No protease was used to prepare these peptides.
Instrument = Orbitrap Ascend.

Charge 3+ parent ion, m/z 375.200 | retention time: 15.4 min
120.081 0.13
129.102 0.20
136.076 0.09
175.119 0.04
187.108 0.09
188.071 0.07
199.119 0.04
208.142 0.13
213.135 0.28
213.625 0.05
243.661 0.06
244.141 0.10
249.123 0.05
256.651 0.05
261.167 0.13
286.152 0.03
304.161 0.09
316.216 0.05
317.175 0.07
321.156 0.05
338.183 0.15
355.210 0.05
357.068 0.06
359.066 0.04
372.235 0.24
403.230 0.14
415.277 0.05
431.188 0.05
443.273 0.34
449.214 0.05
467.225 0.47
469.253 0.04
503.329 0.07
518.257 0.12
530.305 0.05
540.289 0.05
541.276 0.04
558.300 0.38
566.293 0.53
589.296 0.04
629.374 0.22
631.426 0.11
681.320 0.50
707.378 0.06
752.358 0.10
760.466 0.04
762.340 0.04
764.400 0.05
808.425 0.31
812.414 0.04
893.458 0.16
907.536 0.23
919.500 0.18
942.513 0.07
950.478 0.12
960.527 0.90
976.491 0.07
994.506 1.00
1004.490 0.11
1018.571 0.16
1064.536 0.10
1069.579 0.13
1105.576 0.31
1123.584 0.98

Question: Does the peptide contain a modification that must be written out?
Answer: No, none to report.

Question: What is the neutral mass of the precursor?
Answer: First m/z − 1.00728, then × 3: 1122.578 Da.

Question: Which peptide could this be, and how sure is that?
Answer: RSKADVERY
Certainty: almost certain

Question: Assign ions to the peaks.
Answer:
- 338.18: y2
- 467.23: y3
- 566.29: y4
- 681.32: y5
- 752.36: y6
- 244.14: b2
- 372.24: b3
- 443.27: b4
- 558.30: b5
- 942.51: b8
- 321.16: y2-NH3
- 449.21: y3-H2O
- 355.21: b3-NH3
- 213.14: b4-H2O^2
- 213.63: b4-NH3^2
- 540.29: b5-H2O
- 541.28: b5-NH3
- 415.28: a4
- 530.31: a5
- 1123.58: p
- 136.08: Imm-Y

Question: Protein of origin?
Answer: RANBP2-like and GRIP domain-containing protein 5/6 (RGPD5, Q99666), residues 3 to 11 (other genes whose proteins hold it: 2).

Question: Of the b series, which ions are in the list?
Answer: b2, b3, b4, b5 and b8.

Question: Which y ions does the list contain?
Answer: y2, y3, y4, y5 and y6.